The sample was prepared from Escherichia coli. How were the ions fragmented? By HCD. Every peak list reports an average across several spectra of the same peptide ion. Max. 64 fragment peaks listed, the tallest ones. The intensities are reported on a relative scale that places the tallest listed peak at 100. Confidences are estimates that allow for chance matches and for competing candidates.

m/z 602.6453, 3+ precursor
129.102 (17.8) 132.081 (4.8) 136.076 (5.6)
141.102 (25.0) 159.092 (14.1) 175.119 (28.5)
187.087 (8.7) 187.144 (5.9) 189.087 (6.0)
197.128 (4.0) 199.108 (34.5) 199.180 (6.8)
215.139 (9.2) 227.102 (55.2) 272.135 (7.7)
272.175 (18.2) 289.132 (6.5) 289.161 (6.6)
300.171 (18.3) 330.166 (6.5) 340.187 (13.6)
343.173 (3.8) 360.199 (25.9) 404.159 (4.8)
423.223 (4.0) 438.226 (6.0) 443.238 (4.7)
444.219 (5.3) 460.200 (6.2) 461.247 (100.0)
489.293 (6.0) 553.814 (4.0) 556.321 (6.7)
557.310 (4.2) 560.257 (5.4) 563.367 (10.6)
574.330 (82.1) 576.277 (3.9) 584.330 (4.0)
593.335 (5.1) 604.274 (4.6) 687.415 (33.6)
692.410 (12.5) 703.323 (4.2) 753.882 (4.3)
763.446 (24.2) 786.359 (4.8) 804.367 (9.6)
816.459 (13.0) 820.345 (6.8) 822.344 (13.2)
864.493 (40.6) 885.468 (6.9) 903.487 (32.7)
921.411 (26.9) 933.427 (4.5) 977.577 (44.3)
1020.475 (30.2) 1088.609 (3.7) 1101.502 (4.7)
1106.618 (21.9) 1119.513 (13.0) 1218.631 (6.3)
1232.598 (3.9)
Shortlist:
1. LWC[+57.0215]KDTVSELLTANR (confident)
Modifications: carbamidomethylation on C3
Formula: C78H128N22O25S
Calculated mass: 1804.9142 Da
Share of listed intensity explained: 52%
Bonds covered: 13 of 14
Source protein: Argininosuccinate lyase (argH, P11447)
Protein's organism: Escherichia coli
Residues the ladder does not order: L1-W2
Peak assignments:
129.102 (17.8)(none) 132.081 (4.8)(none) 136.076 (5.6)(none)
141.102 (25.0)(none) 159.092 (14.1)(immonium W) 175.119 (28.5)(y1)
187.087 (8.7)(none) 187.144 (5.9)(LT-CO internal) 189.087 (6.0)(none)
197.128 (4.0)(LT-H2O internal) 199.108 (34.5)(none) 199.180 (6.8)(none)
215.139 (9.2)(LT internal) 227.102 (55.2)(none) 272.135 (7.7)(y2-NH3)
272.175 (18.2)(a2) 289.132 (6.5)(C[+57.0215]K internal) 289.161 (6.6)(y2)
300.171 (18.3)(b2) 330.166 (6.5)(SEL internal) 340.187 (13.6)(none)
343.173 (3.8)(y3-NH3) 360.199 (25.9)(y3) 404.159 (4.8)(C[+57.0215]KD internal)
423.223 (4.0)(none) 438.226 (6.0)(none) 443.238 (4.7)(y4-H2O)
444.219 (5.3)(y4-NH3) 460.200 (6.2)(b3) 461.247 (100.0)(y4)
489.293 (6.0)(none) 553.814 (4.0)(none) 556.321 (6.7)(y5-H2O)
557.310 (4.2)(none) 560.257 (5.4)(b9²⁺) 563.367 (10.6)(none)
574.330 (82.1)(y5) 576.277 (3.9)(none) 584.330 (4.0)(none)
593.335 (5.1)(none) 604.274 (4.6)(none) 687.415 (33.6)(y6)
692.410 (12.5)(none) 703.323 (4.2)(b5) 753.882 (4.3)(y13²⁺)
763.446 (24.2)(none) 786.359 (4.8)(b6-H2O) 804.367 (9.6)(b6)
816.459 (13.0)(y7) 820.345 (6.8)(none) 822.344 (13.2)(none)
864.493 (40.6)(none) 885.468 (6.9)(none) 903.487 (32.7)(y8)
921.411 (26.9)(none) 933.427 (4.5)(none) 977.577 (44.3)(none)
1020.475 (30.2)(none) 1088.609 (3.7)(none) 1101.502 (4.7)(b9-H2O)
1106.618 (21.9)(none) 1119.513 (13.0)(b9) 1218.631 (6.3)(y11)
1232.598 (3.9)(b10)